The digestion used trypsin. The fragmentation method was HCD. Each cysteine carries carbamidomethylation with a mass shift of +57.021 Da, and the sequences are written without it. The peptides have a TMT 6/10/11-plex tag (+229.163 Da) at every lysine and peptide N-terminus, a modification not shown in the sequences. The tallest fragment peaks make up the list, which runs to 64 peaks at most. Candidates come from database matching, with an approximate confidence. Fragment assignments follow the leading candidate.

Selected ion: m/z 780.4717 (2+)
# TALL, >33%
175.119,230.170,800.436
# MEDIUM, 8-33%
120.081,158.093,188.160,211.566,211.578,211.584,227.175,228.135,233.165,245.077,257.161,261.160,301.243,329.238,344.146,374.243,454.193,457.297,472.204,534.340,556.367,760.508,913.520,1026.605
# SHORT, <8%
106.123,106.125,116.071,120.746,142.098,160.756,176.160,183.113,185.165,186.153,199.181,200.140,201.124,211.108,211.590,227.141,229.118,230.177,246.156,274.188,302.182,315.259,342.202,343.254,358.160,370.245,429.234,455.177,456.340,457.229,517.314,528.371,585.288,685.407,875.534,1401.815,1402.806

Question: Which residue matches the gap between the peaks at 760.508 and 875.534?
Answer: Measured gap 115.026 versus residue mass 115.027: a match to aspartate (D).

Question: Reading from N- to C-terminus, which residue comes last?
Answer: Arginine, i.e. R.

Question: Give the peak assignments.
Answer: 120.081: imm. F, 158.093: y1-NH3, 175.119: y1, 199.181: II-CO internal, 200.140: QV-CO internal, 201.124: VE-CO internal, 211.108: VE-H2O internal, 227.175: II internal, 228.135: QV internal, 229.118: VE internal, 230.170: whole tag, 233.165: IF-CO internal, 245.077: ED internal, 257.161: y2-NH3, 261.160: IF internal, 274.188: y2, 301.243: a1, 329.238: b1, 342.202: DII internal, 344.146: VED internal, 358.160: EDI internal, 370.245: y3-NH3, 374.243: IIF internal, 457.229: VEDI internal, 457.297: b2, 472.204: QVED internal, 517.314: y4-NH3, 528.371: a3, 534.340: y4, 556.367: b3, 685.407: b4, 760.508: y6, 800.436: b5, 875.534: y7, 913.520: b6, 1026.605: b7

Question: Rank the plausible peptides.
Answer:
- VQVEDIIFLVR	99%

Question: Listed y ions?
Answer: y1, y2, y4, y6 and y7.

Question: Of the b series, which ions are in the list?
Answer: b1, b2, b3, b4, b5, b6 and b7.